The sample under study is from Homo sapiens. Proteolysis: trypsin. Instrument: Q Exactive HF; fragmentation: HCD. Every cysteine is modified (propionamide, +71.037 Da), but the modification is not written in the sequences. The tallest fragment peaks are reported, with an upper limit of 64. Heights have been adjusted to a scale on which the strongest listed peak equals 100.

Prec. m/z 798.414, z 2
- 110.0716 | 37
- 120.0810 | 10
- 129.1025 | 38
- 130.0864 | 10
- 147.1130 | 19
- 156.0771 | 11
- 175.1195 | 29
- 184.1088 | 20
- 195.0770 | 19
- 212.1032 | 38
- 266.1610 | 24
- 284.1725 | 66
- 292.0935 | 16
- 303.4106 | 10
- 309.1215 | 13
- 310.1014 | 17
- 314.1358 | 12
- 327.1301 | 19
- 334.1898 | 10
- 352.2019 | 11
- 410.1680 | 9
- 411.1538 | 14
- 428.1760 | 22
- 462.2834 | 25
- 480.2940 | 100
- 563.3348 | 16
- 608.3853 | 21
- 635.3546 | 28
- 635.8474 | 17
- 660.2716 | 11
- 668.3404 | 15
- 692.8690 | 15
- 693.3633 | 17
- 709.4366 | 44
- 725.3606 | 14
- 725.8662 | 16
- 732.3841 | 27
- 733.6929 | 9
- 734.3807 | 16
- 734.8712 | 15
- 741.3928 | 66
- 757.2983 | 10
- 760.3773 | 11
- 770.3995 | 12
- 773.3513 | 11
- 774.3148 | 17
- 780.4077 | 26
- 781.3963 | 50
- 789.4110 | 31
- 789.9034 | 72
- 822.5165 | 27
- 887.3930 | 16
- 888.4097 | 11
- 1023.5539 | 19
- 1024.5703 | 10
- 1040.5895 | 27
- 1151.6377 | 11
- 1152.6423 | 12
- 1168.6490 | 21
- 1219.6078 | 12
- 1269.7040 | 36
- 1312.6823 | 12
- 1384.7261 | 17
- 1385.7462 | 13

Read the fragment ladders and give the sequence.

The neutral mass is 1594.813 Da for the 2+ precursor at m/z 798.414.

Reading the y ions from the C-terminus, with water plus a proton (19.018) as the start:
y1 147.1130: +128.0952 = K
y2 284.1725: +137.0595 = H
y4 480.2940: +196.1215 = a gap (could be P + V, in either order)
y5 608.3853: +128.0913 = K
y6 709.4366: +101.0513 = T
y7 822.5165: +113.0799 = L/I
y(n) 1040.5895: +218.0730 = a gap (could be A + M(+15.99), or M + S, in either order)
y(n) 1168.6490: +128.0595 = Q
y(n) 1269.7040: +101.0550 = T
y(n) 1384.7261: +115.0221 = D
MH+ minus the last y ion: 211.09 = a gap (could be N + P, in either order)

b series, N-terminal end first, starting from the mass of a proton (1.007):
b2 212.1032: +211.0959 = a gap (could be N + P, in either order)
b3 327.1301: +115.0269 = D
b4 428.1760: +101.0459 = T
b(n) 887.3930: +459.2170 = an unresolved gap

Reading, N- to C-terminus: (211.0959 Da)DTQ(218.0730 Da)LTK(196.1215 Da)HK (unresolved stretches are given as masses). Any L could be I.

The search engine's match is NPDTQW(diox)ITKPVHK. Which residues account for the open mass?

NP weighs 211.096, for the gap of 211.0959.
W(diox) weighs 218.069, for the gap of 218.0730.
PV weighs 196.121, for the gap of 196.1215.
Peptide mass: 1594.810 Da (calculated).

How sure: probable
Matched peaks: immonium H (110.07), y1-H2O (129.10), y1-NH3 (130.09), y1 (147.11), a2 (184.11), b2-NH3 (195.08), b2 (212.10), y2-H2O (266.16), y2 (284.17), b3-H2O (309.12), b3-NH3 (310.10), PDT internal (314.14), b3 (327.13), PVH internal (334.19), b4-H2O (410.17), b4-NH3 (411.15), b4 (428.18), y4-H2O (462.28), y4 (480.29), y5 (608.39), y10++ (635.35), y11++ (692.87), y6 (709.44), b12++ (725.36), b12++ isotope (725.87), y12-H2O++ (732.38), y12++ (741.39), PDTQW(diox)I internal (773.35), precursor-H2O++ (789.41), precursor-NH3++ (789.90), y7 (822.52), b7 (887.39), y8 (1040.59), y9 (1168.65), y10 (1269.70), y11 (1384.73)